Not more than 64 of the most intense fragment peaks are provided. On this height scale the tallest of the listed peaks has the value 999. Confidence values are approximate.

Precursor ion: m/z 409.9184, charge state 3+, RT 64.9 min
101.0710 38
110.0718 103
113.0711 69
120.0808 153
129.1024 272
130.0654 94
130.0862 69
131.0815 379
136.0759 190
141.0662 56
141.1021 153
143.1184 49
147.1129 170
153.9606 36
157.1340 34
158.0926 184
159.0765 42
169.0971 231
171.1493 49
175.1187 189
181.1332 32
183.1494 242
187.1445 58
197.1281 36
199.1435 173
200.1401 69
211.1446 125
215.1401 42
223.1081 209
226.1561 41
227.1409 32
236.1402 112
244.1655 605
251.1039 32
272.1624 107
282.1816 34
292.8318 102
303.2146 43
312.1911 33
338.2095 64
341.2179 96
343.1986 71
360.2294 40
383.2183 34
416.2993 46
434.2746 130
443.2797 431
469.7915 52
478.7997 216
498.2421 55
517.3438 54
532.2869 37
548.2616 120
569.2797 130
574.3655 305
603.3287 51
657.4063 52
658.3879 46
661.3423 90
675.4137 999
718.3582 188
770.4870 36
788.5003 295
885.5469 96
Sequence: (cam)-TIAPITGTIKR
Estimated confidence: 85%
Other possibilities: anything else (prob. 15%)
PTMs: carbamidomethylation on the N-terminus; Calculated monoisotopic mass: 1226.7347 Da; Mass error: -1.1 ppm; Bonds covered: 10 of 10; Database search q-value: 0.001; Protein match: Cytochrome c oxidase subunit 9, mitochondrial (COX9, P07255); Taxon: Saccharomyces cerevisiae; Precursor neutral mass: 1226.733 Da; Residues whose order the peaks leave open: none
Explained peaks:
131.0815 a1
141.1021 int. AP-CO
158.0926 y1-NH3
159.0765 b1
169.0971 int. AP
175.1187 y1
183.1494 int. PI-CO
187.1445 int. IT-CO
197.1281 int. IT-H2O
200.1401 y3-NH3(2+)
211.1446 int. PI
215.1401 int. IT
244.1655 a2
272.1624 b2
282.1816 int. IAP
303.2146 y2
312.1911 int. PIT
338.2095 y6(2+)
343.1986 b3
416.2993 y3
434.2746 y8-H2O(2+)
443.2797 y8(2+)
469.7915 y9-H2O(2+)
478.7997 y9(2+)
517.3438 y4
574.3655 y5
657.4063 y6-H2O
658.3879 y6-NH3
675.4137 y6
770.4870 y7-H2O
788.5003 y7
885.5469 y8

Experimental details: The sample under study is from Saccharomyces cerevisiae. Conditions of this sample: material: mitochondria. The sample was digested using trypsin. The mass spectrometer was Orbitrap Exploris 480.